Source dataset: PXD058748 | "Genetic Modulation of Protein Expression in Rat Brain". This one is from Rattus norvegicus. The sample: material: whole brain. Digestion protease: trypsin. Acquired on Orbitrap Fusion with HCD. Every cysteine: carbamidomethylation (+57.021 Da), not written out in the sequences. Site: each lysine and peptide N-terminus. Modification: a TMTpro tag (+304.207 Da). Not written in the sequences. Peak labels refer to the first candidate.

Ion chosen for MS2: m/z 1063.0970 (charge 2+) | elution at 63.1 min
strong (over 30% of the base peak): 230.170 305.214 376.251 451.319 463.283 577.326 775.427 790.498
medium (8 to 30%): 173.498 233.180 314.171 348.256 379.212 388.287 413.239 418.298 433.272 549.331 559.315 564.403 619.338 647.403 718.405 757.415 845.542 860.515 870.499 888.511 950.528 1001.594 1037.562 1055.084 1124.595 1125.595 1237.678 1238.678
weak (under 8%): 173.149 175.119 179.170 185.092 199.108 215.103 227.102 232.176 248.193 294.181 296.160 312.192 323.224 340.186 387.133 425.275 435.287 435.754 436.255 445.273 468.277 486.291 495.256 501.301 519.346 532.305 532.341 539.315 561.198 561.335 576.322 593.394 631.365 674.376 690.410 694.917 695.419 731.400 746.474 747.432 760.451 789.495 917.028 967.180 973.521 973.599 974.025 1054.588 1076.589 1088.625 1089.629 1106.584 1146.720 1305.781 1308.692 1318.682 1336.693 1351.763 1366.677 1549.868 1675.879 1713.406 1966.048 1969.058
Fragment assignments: 451.319 is y1 | 577.326 is b3 | 790.498 is y4 | 376.251 is b1 | 775.427 is b5 | 305.214 is intact tag | 463.283 is b2 | 564.403 is y2 | 888.511 is b6 | 1001.594 is b7 | 348.256 is a1 | 1125.595 is y7+i | 549.331 is a3 | 1124.595 is y7 | 950.528 is y5 | 1037.562 is y6 | 757.415 is b5-H2O | 860.515 is a6 | 1238.678 is y8+i | 870.499 is b6-H2O | 559.315 is b3-H2O | 1055.084 is precursor-NH3^2+i | 1237.678 is y8 | 619.338 is y8^2 | 312.192 is int. PTL | 1089.629 is b8+i | 747.432 is a5 | 227.102 is int. PE | 1088.625 is b8 | 387.133 is int. CPE | 1054.588 is precursor-NH3^2 | 199.108 is int. PT | 674.376 is b4 | 294.181 is int. PTL-H2O | 340.186 is int. PEI | 973.599 is a7 | 435.287 is a2 | 445.273 is b2-H2O | 1106.584 is y7-H2O | 425.275 is int. PTLL
Candidate: ASNPTLLSSCPEIK, probability 99%
Modified residues: only the fixed ones; Formula: C80[13C]14H159N19[15N]4O29S; Calculated mass: 2124.1746 Da; Protein match: Pyridoxal phosphate homeostasis protein (Plpbp, A0ABK0LN13); Protein positions: 77-90; Residues whose order the peaks leave open: P11-E12